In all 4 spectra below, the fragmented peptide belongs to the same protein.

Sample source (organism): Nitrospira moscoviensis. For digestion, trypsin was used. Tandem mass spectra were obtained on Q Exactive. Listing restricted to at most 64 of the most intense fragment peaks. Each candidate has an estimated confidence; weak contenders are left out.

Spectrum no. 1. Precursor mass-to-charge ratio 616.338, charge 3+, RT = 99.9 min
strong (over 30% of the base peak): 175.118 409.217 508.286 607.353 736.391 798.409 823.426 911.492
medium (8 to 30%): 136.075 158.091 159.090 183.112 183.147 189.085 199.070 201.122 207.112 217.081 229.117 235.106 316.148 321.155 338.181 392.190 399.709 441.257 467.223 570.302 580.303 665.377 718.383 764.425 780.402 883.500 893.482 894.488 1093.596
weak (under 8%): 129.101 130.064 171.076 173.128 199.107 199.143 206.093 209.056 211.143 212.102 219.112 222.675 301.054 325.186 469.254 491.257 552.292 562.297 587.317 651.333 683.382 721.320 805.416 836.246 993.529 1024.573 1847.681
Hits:
- FALHTLDLLSEVVAYR (confidence 0.99)
Fragment matches: y4+ at 508.286, y7+ at 823.426, y5+ at 607.353, y3+ at 409.217, b7+ at 798.409, y1+ at 175.118, b8+ at 911.492, y6+ at 736.391, internal SE at 217.081, y2+ at 338.181, Y immonium at 136.075, internal SE-CO at 189.085, b7-H2O+ at 780.402, y2-NH3+ at 321.155, internal HTLD at 467.223, b8-H2O+ isotope at 894.488, b8-H2O+ at 893.482, b5+ at 570.302, internal AY at 235.106, y3-NH3+ at 392.190, internal SEV at 316.148, internal LS at 201.122, y1-NH3+ at 158.091, internal SE-H2O at 199.070, internal LS-H2O at 183.112, b6-H2O+ at 665.377, b7++ at 399.709, internal LD at 229.117, a4+ at 441.257, internal AY-CO at 207.112, y6-H2O+ at 718.383, a8+ at 883.500, b10-H2O+ at 1093.596, b9+ at 1024.573, y4-NH3+ at 491.257, b4+ at 469.254, b5-H2O+ at 552.292, b6+ at 683.382, y7-H2O+ at 805.416, b2+ at 219.112, internal VV at 199.143, internal LS-CO at 173.128

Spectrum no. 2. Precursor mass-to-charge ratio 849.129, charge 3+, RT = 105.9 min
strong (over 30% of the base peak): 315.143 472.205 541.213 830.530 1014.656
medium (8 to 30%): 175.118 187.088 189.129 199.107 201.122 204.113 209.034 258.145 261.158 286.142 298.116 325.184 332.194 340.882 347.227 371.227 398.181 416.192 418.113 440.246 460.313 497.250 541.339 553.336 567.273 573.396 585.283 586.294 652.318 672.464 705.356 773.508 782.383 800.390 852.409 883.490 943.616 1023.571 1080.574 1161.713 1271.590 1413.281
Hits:
- WQTVSPTPTSGELFALGTVLLSLK (confidence 0.99)
Fragment matches: y8+ at 830.530, b2+ at 315.143, y10+ at 1014.656, internal PTSGE at 472.205, y9+ at 943.616, y4+ at 460.313, b7+ at 800.390, y3+ at 347.227, b4-H2O+ at 497.250, y5+ at 573.396, b12+ at 1271.590, y11+ at 1161.713, b2-NH3+ at 298.116, internal PTSGEL at 585.283, b3-H2O+ at 398.181, b7-H2O+ at 782.383, y6+ at 672.464, internal LGTV at 371.227, y7+ at 773.508, b3+ at 416.192, internal TV at 201.122, internal LF at 261.158, internal LFA at 332.194, internal GTV at 258.145, internal SPT at 286.142, internal PT at 199.107

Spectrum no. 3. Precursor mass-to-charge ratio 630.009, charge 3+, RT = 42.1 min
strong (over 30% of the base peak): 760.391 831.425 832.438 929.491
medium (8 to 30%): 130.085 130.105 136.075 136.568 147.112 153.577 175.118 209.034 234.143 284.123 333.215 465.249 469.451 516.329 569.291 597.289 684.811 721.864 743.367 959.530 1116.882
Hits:
- RVFIEDAKPGEEAIVSK (confidence 0.99)
Fragment matches: b6+ at 760.391, y9+ at 929.491, y8+ at 832.438, b7+ at 831.425, y2+ at 234.143, y9++ at 465.249, y1+ at 147.112, internal PGEEAI at 597.289, y3+ at 333.215, b8+ at 959.530, internal PGE at 284.123, b6-NH3+ at 743.367, y1-NH3+ at 130.085, b4+ at 516.329, b13++ at 721.864

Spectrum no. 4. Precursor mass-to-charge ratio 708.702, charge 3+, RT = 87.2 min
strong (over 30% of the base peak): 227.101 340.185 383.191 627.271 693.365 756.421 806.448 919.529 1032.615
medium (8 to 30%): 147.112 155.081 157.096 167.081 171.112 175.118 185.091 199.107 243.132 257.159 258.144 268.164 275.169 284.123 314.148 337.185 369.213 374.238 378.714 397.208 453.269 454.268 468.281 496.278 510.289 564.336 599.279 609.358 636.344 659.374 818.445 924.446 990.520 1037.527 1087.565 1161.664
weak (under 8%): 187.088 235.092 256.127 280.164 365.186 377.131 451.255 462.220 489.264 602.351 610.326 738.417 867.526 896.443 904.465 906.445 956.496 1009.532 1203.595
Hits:
- MMNIHPSLLPSFPGLDVQK (confidence 0.99)
Fragment matches: y7+ at 756.421, b5+ at 627.271, b9+ at 1037.527, y7++ at 378.714, b8+ at 924.446, a5+ at 599.279, y10+ at 1087.565, y1+ at 147.112, y6+ at 659.374, y3+ at 374.238, y9+ at 990.520, internal PGL at 268.164, y2-H2O+ at 257.159, y2-NH3+ at 258.144, y2+ at 275.169, a8+ at 896.443, b11-H2O+ at 1203.595, y4+ at 489.264, y7-H2O+ at 738.417, a2+ at 235.092, b3+ at 377.131, a9+ at 1009.532, b8-H2O+ at 906.445, y5+ at 602.351
Looks chimeric with: VGPELLIGSNIFR [z=2] - b2+ at 157.096, y1+ at 175.118, b4+ at 383.191, b6+ at 609.358, y5+ at 636.344, y6+ at 693.365, y7+ at 806.448, y8+ at 919.529, y9+ at 1032.615, y10+ at 1161.664

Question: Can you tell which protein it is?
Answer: Phosphoribosylglycinamide formyltransferase (purN, A0A0K2G999).

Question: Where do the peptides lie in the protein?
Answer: MMNIHPSLLPSFPGLDVQK (116-134), RVFIEDAKPGEEAIVSK (207-223), WQTVSPTPTSGELFALGTVLLSLK (376-399), FALHTLDLLSEVVAYR (400-415).

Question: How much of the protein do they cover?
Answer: 17% coverage, from 76 of 459 residues.